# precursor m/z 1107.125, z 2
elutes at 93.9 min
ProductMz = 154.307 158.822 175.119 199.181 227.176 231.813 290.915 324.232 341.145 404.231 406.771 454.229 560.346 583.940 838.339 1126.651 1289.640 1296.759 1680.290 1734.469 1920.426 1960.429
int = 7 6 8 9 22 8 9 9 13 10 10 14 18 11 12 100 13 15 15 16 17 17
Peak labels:
y5 560.346
y10 1126.651
y12 1296.759
b2 227.176
a2 199.181
internal-PEN 341.145
internal-IPEN 454.229
Ranked matches:
1. LLVGGFGLC[Carbamidomethyl]GIPENLIQAITK, probability 0.60
Observed mass: 2212.235 Da

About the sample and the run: Digestion of the proteins employed trypsin. Fragmentation method: HCD.